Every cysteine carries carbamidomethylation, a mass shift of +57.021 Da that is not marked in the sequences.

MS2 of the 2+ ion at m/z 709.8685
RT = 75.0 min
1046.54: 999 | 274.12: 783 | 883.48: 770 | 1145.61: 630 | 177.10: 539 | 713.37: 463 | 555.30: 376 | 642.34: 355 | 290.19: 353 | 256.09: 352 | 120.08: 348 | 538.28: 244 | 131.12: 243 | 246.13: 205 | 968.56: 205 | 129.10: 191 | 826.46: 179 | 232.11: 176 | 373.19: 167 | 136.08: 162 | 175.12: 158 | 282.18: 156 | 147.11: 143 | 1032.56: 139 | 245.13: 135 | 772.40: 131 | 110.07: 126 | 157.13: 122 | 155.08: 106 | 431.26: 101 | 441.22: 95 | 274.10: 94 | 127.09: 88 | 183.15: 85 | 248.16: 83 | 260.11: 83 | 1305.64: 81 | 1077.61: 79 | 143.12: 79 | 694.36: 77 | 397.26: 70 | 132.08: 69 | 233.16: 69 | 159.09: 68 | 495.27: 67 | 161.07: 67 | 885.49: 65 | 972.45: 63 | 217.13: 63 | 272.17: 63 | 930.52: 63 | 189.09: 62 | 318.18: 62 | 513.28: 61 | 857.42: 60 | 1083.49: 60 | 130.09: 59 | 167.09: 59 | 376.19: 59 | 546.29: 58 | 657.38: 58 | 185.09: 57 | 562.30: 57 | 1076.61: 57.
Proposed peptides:
1. LCVYGLASPPWR - confident, 99%
PTMs: only the fixed ones | Calculated monoisotopic mass: 1417.7176 Da | Explained intensity: 53% | Protein: Protein THEMIS2 (THEMIS2, Q5TEJ8) | Position in protein: 289-300 | Species: Homo sapiens | Neutral mass: 1417.722 Da | Residues whose order the peaks leave open: P9-W11
Peak annotations:
ion	m/z
imm(Y)	136.08
imm(W)	159.09
y1	175.12
int SP	185.09
int CV-CO	232.11
a2	246.13
int CV	260.11
b2	274.12
b3	373.19
y3-NH3	441.22
y4-NH3	538.28
y4	555.30
y5	642.34
y6	713.37
y7	826.46
y8	883.48
y9	1046.54
y10	1145.61
y11	1305.64

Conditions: The biological source of the sample is Homo sapiens. Conditions of this sample: clinical group: histologically normal; time: adult; material: natural killer cells; extract: SDS-PAGE gel protein fractionation; method: gel fractionation, LTQ Orbitrap Elite; fraction: 13. The protein sample was treated with trypsin for digestion. Tandem mass spectra were obtained by HCD.